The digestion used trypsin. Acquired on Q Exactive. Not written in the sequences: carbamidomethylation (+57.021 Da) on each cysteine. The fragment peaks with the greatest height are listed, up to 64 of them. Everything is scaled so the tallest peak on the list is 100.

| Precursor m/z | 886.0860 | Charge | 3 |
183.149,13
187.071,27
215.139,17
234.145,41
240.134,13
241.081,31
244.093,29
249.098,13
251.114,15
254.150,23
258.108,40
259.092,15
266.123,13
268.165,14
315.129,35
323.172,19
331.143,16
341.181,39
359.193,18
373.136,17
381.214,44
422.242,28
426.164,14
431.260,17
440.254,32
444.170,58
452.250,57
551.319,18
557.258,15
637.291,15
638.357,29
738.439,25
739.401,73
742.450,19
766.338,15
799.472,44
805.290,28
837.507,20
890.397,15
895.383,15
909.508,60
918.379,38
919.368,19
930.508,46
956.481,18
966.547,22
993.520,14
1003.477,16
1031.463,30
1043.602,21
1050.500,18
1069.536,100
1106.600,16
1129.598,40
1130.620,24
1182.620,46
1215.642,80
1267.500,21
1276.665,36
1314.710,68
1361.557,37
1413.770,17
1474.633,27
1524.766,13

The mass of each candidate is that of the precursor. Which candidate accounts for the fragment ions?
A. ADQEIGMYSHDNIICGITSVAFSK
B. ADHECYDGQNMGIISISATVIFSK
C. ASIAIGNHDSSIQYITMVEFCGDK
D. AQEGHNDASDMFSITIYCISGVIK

A, i.e. ADQEIGMYSHDNIICGITSVAFSK.

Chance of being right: 99%
Marked peaks: b2 (187.071), y2 (234.145), b3 (315.129), int(ICG) (331.143), int(DQE) (373.136), y3 (381.214), b4-H2O (426.164), b4 (444.170), y4 (452.250), y5 (551.319), b5 (557.258), y6 (638.357), y7 (739.401), y9 (909.508), y17(2+) (956.481), y19(2+) (1050.500), y10 (1069.536), y11 (1182.620), b12 (1361.557), b13 (1474.633), y14 (1524.766)
Another precursor seems to contribute: ATVSVVGDIMGPTLGNLK [z=2] - b4 (359.193), y4 (431.260), y7 (742.450), y8 (799.472), y9 (930.508), y12 (1215.642), y13 (1314.710)